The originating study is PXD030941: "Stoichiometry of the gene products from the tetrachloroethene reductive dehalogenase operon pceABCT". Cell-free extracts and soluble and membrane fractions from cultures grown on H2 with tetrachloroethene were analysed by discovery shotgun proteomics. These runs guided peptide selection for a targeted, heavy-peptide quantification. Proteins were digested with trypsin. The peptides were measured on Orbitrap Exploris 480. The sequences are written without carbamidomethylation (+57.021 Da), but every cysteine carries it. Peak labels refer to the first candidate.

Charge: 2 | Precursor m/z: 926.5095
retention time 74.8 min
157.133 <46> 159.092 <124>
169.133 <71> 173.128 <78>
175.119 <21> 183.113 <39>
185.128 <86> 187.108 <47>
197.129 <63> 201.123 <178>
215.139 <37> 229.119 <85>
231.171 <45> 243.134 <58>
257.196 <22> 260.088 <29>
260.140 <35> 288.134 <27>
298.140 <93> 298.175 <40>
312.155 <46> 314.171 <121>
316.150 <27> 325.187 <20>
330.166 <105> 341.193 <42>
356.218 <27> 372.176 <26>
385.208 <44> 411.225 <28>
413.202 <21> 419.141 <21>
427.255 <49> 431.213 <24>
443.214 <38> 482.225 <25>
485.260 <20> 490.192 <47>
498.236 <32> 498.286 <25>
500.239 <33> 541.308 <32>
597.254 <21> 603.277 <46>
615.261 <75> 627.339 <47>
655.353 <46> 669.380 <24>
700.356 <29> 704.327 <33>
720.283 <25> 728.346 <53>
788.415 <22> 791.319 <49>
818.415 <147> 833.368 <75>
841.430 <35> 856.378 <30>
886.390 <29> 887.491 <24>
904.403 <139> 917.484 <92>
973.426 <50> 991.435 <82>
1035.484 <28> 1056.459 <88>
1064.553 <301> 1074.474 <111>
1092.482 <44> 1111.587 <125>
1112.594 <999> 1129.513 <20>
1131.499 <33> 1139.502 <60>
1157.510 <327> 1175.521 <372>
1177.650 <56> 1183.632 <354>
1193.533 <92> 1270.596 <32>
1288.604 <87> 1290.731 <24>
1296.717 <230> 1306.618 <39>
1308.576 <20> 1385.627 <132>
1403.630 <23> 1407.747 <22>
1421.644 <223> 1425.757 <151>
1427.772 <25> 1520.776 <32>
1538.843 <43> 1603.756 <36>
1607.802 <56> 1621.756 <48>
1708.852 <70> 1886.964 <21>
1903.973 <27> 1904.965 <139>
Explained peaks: y9 (1112.594) | y10 (1183.632) | y11 (1296.717) | y12 (1425.757) | b3 (314.171) | b2 (185.128) | b4 (427.255) | a2 (157.133) | y13 (1538.843) | int ELAP (411.225) | int LEI (356.218) | int EIE (372.176) | y7 (887.491) | b6 (669.380) | y6 (788.415) | y12-H2O (1407.747) | y1 (175.119) | int LEIE (485.260) | int PQV (325.187)
Sequence: ALEIELAPQVIEELER (99%)
Modifications: none | Molecular formula: C82H138N20O28 | Monoisotopic mass: 1850.9989 Da | Share of listed intensity explained: 30% | Bonds covered: 9 of 15 | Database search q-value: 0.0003 | Observed mass: 1851.004 Da | Stretches of unproven order: A1-L2, P8-Q9, I11-E15
Probably mixed in: DLTWSDGVPVTSDDLIFVYNSIGHK [z=3] - b2 (229.119) | b3 (330.166) | y3 (341.193) | y5 (541.308) | b5 (603.277) | y6 (655.353) | y7 (818.415) | y8 (917.484) | y9 (1064.553) | y13 (1520.776) | y14 (1607.802) | y15 (1708.852) | y17 (1904.965)